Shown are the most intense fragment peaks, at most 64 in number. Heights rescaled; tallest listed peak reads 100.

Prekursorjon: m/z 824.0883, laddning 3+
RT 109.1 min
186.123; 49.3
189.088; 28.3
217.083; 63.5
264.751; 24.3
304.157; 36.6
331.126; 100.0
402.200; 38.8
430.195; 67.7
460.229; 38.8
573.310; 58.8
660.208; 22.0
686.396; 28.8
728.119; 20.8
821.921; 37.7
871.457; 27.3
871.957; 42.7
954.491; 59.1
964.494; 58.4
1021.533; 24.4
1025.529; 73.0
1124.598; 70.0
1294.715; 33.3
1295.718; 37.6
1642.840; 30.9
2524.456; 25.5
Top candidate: SENVLGEVGSGFK(+42.01)VAMHILNNGR, probability 99%
Formula: C106H172N32O34S; Intensity explained: 82%; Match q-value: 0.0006; Protein match: Very long-chain specific acyl-CoA dehydrogenase, mitochondrial (ACADVL, P49748); Taxon: Homo sapiens; Termini: one end was not made by the enzyme; Residues whose order the peaks leave open: S1-E2, G6-E7, G9-F12, M16-H17, N20-R23
Marked peaks: 460.229 y4 | 573.310 y5 | 686.396 y6 | 954.491 y8 | 1025.529 y9 | 1124.598 y10 | 1294.715 y11 | 1642.840 y15 | 821.921 y15(2+) | 871.457 y16(2+) | 964.494 y18(2+) | 217.083 b2 | 331.126 b3 | 430.195 b4 | 189.088 a2 | 402.200 a4 | 871.957 y16(2+)+i | 1295.718 y11+i

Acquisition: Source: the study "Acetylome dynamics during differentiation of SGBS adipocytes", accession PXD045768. The sample is from Homo sapiens. Digestion: trypsin. Measured on Q Exactive HF.